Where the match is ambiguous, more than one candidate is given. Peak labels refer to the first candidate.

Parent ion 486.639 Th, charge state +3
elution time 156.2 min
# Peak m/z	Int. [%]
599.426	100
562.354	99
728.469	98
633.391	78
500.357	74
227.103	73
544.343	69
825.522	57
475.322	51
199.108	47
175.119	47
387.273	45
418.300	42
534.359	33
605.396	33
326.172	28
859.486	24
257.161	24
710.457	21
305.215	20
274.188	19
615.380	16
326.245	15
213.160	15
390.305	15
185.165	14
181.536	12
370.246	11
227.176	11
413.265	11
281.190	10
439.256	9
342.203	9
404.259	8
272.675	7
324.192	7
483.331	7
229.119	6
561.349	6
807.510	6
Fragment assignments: 175.119 y1 | 185.165 internal VL-CO | 199.108 internal PE-CO | 213.160 internal VL | 227.103 internal PE | 227.176 internal LL | 229.119 internal EV | 257.161 y2-NH3 | 274.188 y2 | 305.215 tag ion | 324.192 internal EVL-H2O | 326.172 internal PEV | 326.245 internal VLL | 342.203 internal EVL | 370.246 y3-NH3 | 387.273 y3 | 390.305 a1 | 404.259 y7-H2O++ | 413.265 y7++ | 418.300 b1 | 439.256 internal PEVL | 475.322 b2 | 483.331 y4-NH3 | 500.357 y4 | 534.359 a3 | 544.343 b3-H2O | 562.354 b3 | 599.426 y5 | 605.396 a4 | 615.380 b4-H2O | 633.391 b4 | 710.457 y6-H2O | 728.469 y6 | 807.510 y7-H2O | 825.522 y7 | 859.486 b6
Likeliest peptide: (tmtpro)-LGSAPEVLLVR 0.99
Theoretical neutral mass: 1456.8938 Da; Bond coverage: 10 of 10; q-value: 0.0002; Source protein: Tripartite motif-containing protein 3 (Trim3, Q9R1R2); Neutral mass: 1456.895 Da; Order not shown by the fragments: none

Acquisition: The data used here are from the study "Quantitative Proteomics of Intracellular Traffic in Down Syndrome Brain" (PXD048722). Sample origin: Mus musculus. Sample conditions: strain: Ts65Dn x B6C3F1 offspring; material: cerebral cortex synaptic fraction; extract: Triton-insoluble synaptic fraction. Protein digestion was performed with trypsin. These spectra were measured on Orbitrap Fusion.